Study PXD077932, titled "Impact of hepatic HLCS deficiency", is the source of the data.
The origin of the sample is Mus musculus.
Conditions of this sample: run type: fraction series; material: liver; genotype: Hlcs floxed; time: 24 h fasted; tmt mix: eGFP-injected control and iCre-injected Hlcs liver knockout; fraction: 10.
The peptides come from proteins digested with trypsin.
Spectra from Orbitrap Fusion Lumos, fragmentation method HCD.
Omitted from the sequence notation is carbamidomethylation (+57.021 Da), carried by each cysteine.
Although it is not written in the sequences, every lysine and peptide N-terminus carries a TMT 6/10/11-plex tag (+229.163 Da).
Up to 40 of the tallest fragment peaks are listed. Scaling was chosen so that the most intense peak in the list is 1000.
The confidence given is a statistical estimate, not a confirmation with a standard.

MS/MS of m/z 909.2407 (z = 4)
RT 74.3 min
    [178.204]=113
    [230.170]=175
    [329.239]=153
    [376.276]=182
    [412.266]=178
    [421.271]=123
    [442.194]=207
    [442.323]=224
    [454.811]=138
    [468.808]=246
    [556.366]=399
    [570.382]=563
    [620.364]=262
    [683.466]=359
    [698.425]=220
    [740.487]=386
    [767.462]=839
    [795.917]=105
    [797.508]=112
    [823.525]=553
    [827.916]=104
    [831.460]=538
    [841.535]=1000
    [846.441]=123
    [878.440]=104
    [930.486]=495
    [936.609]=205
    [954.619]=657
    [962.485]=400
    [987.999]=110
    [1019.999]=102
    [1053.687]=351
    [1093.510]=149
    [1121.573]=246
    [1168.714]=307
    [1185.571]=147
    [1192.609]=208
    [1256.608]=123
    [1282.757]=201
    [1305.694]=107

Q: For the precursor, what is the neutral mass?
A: 3632.934 Da = 4 × (m/z − 1.00728).

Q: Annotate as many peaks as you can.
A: 376.276 [y1], 620.364 [y3], 831.460 [y5], 1185.571 [y8], 1256.608 [y9], 827.916 [y13^2+], 878.440 [y14^2+], 962.485 [y16^2+], 1019.999 [y17^2+], 329.239 [b1], 442.323 [b2], 570.382 [b3], 683.466 [b4], 740.487 [b5], 841.535 [b6], 954.619 [b7], 1053.687 [b8], 1168.714 [b9], 1282.757 [b10], 556.366 [y3-64], 767.462 [y5-64], 1121.573 [y8-64], 1192.609 [y9-64], 1305.694 [y10-64], 795.917 [y13-64^2+], 846.441 [y14-64^2+], 930.486 [y16-64^2+], 987.999 [y17-64^2+], 823.525 [b6-18], 936.609 [b7-18], 442.194 [PATGD internal], 230.170 [tag ion]

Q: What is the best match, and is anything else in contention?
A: VIQLGTLVDNLTVDPATGDILAGCHPNPM[Oxidation]K (99%)